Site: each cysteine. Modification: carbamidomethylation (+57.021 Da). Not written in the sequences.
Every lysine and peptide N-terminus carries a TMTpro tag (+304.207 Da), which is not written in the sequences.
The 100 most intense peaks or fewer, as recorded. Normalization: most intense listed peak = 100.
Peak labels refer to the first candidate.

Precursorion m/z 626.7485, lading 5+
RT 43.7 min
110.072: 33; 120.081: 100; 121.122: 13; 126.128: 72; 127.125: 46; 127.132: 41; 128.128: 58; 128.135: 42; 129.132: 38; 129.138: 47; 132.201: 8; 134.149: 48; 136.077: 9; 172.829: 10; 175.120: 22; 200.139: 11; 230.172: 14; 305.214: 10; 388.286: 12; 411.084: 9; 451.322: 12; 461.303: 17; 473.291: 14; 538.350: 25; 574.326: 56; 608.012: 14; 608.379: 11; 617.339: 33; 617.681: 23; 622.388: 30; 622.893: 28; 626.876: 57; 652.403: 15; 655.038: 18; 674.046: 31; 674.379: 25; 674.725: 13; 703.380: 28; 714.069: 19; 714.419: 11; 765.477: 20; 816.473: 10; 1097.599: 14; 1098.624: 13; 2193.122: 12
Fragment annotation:
175.120 → y1
473.291 → y4
574.326 → y5
703.380 → y6
816.473 → y7
461.303 → b3++
538.350 → b5++
622.388 → b7++
617.339 → b12+++
655.038 → b13+++
674.046 → b14+++
110.072 → imm(H)
120.081 → imm(F)
305.214 → cleaved tag
126.128 → reporter ion
127.125 → reporter ion
127.132 → reporter ion
128.128 → reporter ion
128.135 → reporter ion
129.132 → reporter ion
129.138 → reporter ion
134.149 → reporter ion
622.893 → b7++ iso1
674.379 → b14+++ iso1
Best hit: SPKPGPAPHDQELGFFLETGLQR
P(correct): 99%
Modifications: only the fixed ones; Formula: C130[13C]14H223N33[15N]4O40; Calculated monoisotopic mass: 3128.6904 Da; Matched intensity: 73%; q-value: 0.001; Protein: Tetratricopeptide repeat protein 7B (Ttc7b, E9Q6P5); Protein positions: 202-224; Organism: Mus musculus; Observed mass: 3128.706 Da

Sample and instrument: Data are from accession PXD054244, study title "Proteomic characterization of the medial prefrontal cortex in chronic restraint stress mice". Organism(s): Mus musculus. Conditions of this sample: material: medial prefrontal cortex. The proteins were cleaved with trypsin. Data acquired on Orbitrap Fusion Lumos.